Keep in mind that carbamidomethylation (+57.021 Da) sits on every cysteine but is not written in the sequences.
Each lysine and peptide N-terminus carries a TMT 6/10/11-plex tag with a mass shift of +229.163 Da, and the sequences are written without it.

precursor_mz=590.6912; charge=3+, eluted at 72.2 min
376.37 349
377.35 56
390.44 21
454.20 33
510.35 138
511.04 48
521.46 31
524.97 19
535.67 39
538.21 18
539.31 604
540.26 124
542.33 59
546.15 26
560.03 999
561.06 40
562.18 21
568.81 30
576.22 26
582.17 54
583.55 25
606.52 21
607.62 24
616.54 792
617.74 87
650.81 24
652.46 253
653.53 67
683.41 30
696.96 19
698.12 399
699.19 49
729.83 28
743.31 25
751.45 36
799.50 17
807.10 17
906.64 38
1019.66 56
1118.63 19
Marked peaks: [(376.37, "y1"), (377.35, "y1 M+1"), (510.35, "b8++"), (521.46, "y2-H2O"), (539.31, "y2"), (540.26, "y2 M+1"), (542.33, "b3"), (560.03, "b9++"), (616.54, "b10++"), (652.46, "y3"), (653.53, "y3 M+1"), (698.12, "b11++"), (743.31, "b6"), (751.45, "y4"), (906.64, "b7"), (1019.66, "b8"), (1118.63, "b9")]
ID: NVVSGGYLVLYK
Match confidence: almost certain, 99%
Calculated monoisotopic mass: 1769.0493 Da; Organism: Mus musculus; Precursor neutral mass: 1769.052 Da

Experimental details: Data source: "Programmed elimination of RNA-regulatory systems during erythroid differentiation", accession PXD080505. The study's record names Homo sapiens and Mus musculus. The study asks how the CTLH (GID) ubiquitin ligase complex, directed by YPEL5, eliminates RNA-regulatory proteins during late erythropoiesis. These runs are the 12 basic reversed-phase fractions of one TMT-multiplexed proteomics experiment on sorted blood reticulocytes, apparently comparing mice deficient in UBE2H or MAEA (CTLH pathway components) with controls. Sorted reticulocytes lysed in urea, reduced/alkylated, chloroform-methanol precipitated, Trypsin/LysC digested, TMT labeled, pooled, basic pH reversed-phase fractionated (12 fractions), nanoLC on Accucore C18, Orbitrap Lumos/Ascend with FAIMS in SPS-MS3 mode. The sample: material: sorted blood reticulocytes; method: TMT multiplexed, SPS-MS3 with FAIMS; fraction: BPRP fraction 07. Digestion of the proteins employed trypsin. Fragmentation type: CID. Expect fragment mass errors of up to 0.5 m/z.